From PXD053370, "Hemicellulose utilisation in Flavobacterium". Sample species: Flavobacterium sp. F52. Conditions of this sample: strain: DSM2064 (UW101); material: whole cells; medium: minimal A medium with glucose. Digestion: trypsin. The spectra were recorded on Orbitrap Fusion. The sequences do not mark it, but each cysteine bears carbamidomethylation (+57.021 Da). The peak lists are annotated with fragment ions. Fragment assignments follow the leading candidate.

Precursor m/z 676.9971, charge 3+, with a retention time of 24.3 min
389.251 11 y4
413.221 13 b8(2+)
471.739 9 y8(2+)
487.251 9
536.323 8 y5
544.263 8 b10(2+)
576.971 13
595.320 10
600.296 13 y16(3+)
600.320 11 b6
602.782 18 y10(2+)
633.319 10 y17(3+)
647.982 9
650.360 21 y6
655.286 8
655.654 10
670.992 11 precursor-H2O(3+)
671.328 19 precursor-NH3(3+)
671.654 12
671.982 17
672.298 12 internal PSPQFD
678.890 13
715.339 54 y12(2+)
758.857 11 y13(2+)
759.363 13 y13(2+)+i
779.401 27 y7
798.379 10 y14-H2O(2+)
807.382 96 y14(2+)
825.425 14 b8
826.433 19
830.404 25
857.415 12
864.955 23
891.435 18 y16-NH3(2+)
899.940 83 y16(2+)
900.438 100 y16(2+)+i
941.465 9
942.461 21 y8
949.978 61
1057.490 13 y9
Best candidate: MVGKPSPQFDYENFKGGK (confidence 0.99)
Modifications: none
Calculated monoisotopic mass: 2027.9775 Da
Precursor mass error: -4.0 ppm
Matched intensity: 71%